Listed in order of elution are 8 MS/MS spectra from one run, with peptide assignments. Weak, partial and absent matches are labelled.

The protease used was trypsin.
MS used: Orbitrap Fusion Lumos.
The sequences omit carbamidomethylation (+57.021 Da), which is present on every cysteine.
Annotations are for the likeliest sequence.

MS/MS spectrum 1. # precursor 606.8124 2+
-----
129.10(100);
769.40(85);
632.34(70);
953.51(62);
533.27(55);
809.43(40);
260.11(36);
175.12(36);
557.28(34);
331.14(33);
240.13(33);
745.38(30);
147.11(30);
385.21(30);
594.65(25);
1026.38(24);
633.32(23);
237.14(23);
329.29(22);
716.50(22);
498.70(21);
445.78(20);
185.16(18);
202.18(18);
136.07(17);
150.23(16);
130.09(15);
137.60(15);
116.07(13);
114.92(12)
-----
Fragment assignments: 175.12 = y1, 237.14 = int(HV), 260.11 = b2, 331.14 = b3, 385.21 = y7²⁺, 533.27 = y5, 557.28 = y10²⁺, 632.34 = y6, 769.40 = y7, 953.51 = y9
Interpretation: VCALHVTEGAR
Confidence: 0.95
Chemical formula: C50H85N17O16S
Intensity explained: 47%
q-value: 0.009
Order not fixed by the main ion series: T7-A10

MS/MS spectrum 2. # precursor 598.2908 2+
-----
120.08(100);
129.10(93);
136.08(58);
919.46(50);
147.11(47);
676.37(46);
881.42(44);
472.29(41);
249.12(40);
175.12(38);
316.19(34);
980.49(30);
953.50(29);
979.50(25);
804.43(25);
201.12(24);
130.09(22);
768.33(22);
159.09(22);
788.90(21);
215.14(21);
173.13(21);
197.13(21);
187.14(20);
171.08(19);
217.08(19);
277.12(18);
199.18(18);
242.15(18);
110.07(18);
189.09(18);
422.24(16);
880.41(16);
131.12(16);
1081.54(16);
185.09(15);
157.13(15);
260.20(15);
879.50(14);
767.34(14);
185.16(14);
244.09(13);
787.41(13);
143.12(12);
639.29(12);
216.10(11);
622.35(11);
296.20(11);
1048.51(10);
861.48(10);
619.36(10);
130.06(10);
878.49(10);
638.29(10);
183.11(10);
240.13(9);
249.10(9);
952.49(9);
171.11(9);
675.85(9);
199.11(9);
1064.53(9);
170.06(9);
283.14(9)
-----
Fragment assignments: 120.08 = immonium F, 175.12 = y1, 249.12 = a2, 277.12 = b2, 472.29 = y4, 619.36 = y5, 676.37 = y6, 787.41 = y7-NH3, 804.43 = y7, 919.46 = y8, 1048.51 = y9
Interpretation: FEDQGFPSIR
Confidence: 0.98
Chemical formula: C54H78N14O17
Intensity explained: 28%
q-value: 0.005
Order not fixed by the main ion series: P7-I9

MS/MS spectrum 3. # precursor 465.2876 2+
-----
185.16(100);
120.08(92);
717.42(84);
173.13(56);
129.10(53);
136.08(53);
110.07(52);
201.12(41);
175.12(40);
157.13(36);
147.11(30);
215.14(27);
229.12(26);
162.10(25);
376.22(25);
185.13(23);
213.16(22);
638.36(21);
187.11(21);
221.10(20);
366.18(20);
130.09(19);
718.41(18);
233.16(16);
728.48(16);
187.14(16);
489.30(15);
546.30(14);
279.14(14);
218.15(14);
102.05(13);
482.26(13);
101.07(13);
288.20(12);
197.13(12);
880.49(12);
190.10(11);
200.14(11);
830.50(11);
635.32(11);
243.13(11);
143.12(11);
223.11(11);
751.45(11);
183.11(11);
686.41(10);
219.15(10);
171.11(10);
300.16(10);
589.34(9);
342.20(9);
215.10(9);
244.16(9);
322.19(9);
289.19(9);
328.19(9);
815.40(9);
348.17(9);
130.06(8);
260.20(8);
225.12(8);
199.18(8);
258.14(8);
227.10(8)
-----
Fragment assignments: 129.10 = y1-H2O, 130.09 = y1-NH3, 147.11 = y1, 185.16 = a2, 200.14 = y2-H2O, 201.12 = y2-NH3, 213.16 = b2, 218.15 = y2, 289.19 = y3, 328.19 = b3, 342.20 = int(IDI), 376.22 = y4, 489.30 = y5, 717.42 = y7, 830.50 = y8
Interpretation: VIDILSAAK
Confidence: 0.99
Chemical formula: C42H76N10O13
Intensity explained: 34%
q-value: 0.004
Order not fixed by the main ion series: none

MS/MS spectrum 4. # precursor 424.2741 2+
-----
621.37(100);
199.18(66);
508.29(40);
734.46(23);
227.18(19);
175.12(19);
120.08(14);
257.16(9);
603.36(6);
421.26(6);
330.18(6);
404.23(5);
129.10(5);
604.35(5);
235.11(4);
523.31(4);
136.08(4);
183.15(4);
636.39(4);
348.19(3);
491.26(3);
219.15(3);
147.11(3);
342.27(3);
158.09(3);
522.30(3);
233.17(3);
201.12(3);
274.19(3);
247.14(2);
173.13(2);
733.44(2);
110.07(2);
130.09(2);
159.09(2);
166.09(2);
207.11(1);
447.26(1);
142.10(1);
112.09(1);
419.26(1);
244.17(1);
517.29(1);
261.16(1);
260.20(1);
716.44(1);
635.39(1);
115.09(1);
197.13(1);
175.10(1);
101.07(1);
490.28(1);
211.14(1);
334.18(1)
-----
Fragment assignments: 112.09 = immonium R-NH3, 120.08 = immonium F, 158.09 = y1-NH3, 173.13 = int(LS-CO), 175.12 = y1, 199.18 = a2, 201.12 = int(LS), 207.11 = int(SF-CO), 219.15 = int(FV-CO), 227.18 = b2, 235.11 = int(SF), 247.14 = int(FV), 257.16 = y2-NH3, 274.19 = y2, 330.18 = int(LSF-H2O), 334.18 = int(SFV), 348.19 = int(LSF), 404.23 = y3-NH3, 421.26 = y3, 447.26 = int(LSFV), 491.26 = y4-NH3, 508.29 = y4, 603.36 = y5-H2O, 604.35 = y5-NH3, 621.37 = y5, 716.44 = y6-H2O, 734.46 = y6
Interpretation: LILSFVR
Confidence: 0.30
Next best: IILSFVR (confidence 0.30); ILISFVR (confidence 0.30)
The sequence fits with Ile and with Leu.

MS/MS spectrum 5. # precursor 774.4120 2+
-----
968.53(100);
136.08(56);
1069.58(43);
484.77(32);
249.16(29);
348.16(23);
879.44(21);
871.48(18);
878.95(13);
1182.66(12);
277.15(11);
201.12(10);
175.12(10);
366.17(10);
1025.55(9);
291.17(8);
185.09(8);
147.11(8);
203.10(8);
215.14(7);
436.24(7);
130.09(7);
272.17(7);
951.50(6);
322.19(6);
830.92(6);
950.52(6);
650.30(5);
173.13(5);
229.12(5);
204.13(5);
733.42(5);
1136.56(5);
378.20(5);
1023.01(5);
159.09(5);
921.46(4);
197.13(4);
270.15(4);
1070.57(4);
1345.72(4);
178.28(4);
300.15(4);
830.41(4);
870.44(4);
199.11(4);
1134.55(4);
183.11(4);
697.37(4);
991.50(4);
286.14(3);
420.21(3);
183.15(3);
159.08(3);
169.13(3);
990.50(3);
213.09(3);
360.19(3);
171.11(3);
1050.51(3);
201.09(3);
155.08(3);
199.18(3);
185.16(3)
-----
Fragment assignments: 136.08 = immonium Y, 155.08 = int(PG), 171.11 = int(TP-CO), 175.12 = y1, 185.09 = b2-H2O, 197.13 = int(IT-H2O), 199.11 = int(TP), 203.10 = b2, 215.14 = int(IT), 249.16 = int(YI-CO), 272.17 = y2, 277.15 = int(YI), 348.16 = b3-H2O, 360.19 = int(TYI-H2O), 366.17 = b3, 378.20 = int(TYI), 436.24 = y8²⁺, 484.77 = y9²⁺, 871.48 = y8, 951.50 = y9-NH3, 968.53 = y9, 1069.58 = y10, 1182.66 = y11, 1345.72 = y12
Interpretation: TTYITPPGQGFLPR
Confidence: 0.90
Chemical formula: C72H110N18O20
Intensity explained: 66%
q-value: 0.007
Order not fixed by the main ion series: P7-L12

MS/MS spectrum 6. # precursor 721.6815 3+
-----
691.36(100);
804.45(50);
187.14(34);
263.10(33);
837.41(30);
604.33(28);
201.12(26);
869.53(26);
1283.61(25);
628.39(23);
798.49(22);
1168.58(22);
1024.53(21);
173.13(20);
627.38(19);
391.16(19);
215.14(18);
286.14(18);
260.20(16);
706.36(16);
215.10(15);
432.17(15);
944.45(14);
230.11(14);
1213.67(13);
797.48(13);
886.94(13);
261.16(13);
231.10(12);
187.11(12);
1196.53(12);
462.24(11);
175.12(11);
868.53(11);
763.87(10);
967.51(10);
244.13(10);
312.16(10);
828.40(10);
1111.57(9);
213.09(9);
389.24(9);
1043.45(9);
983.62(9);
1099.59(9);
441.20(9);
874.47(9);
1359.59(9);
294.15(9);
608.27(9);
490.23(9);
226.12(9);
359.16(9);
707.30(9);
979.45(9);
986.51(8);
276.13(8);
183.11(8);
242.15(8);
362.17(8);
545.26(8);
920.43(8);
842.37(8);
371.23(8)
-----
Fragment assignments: 260.20 = y2, 276.13 = b3, 362.17 = int(VFD), 371.23 = y3-H2O, 389.24 = y3, 432.17 = int(SSQE), 462.24 = b5, 604.33 = y5, 691.36 = y6, 804.45 = y7, 944.45 = y17²⁺, 967.51 = y8, 1024.53 = y9, 1111.57 = y10, 1168.58 = y11, 1196.53 = b12, 1283.61 = y12, 1359.59 = b13
Interpretation: GAFSVFDRDGSGYISSQELK
Confidence: 0.99
Chemical formula: C95H143N25O33
Intensity explained: 37%
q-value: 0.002
Order not fixed by the main ion series: G1-F3, S4-V5, F6-R8, S16-Q17, L19-K20

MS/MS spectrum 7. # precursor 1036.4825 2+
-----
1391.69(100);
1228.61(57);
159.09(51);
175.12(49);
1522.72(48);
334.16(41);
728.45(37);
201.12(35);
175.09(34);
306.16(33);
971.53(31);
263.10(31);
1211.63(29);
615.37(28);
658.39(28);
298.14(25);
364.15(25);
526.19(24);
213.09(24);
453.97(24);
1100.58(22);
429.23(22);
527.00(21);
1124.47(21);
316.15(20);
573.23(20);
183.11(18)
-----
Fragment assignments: 159.09 = immonium W, 175.12 = y1, 263.10 = b2, 364.15 = b3, 615.37 = y6, 728.45 = y7, 971.53 = y9, 1100.58 = y10, 1228.61 = y11, 1522.72 = y13
Interpretation: FDTWM[Oxidation]FQEQDLVQAAAR
Confidence: 0.99
Chemical formula: C92H134N24O29S
Intensity explained: 42%
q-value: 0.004
Order not fixed by the main ion series: F1-D2, M5-F6, Q9-D10, V12-A16

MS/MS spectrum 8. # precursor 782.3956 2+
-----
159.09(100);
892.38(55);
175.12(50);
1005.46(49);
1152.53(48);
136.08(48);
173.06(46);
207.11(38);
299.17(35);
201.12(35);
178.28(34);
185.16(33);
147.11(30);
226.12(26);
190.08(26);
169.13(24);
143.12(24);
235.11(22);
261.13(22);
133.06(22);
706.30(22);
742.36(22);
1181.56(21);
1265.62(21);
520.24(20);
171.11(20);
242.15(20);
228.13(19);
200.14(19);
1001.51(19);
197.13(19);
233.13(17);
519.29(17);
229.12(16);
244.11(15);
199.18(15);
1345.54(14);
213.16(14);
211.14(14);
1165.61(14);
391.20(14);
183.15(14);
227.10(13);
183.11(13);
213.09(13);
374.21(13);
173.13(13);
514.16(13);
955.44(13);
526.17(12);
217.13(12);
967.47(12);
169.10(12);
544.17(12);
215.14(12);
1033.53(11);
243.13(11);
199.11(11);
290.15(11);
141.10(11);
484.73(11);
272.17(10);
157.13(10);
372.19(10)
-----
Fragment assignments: 143.12 = a2, 159.09 = immonium W, 171.11 = b2, 175.12 = y1, 290.15 = y2, 299.17 = b3, 520.24 = y4, 706.30 = y6, 892.38 = y7, 1005.46 = y8, 1152.53 = y9, 1265.62 = y10
Interpretation: AVQLFLWADTEDR
Confidence: 0.99
Chemical formula: C71H106N18O22
Intensity explained: 32%
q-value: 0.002
Order not fixed by the main ion series: A1-V2, A8-D9, T10-E11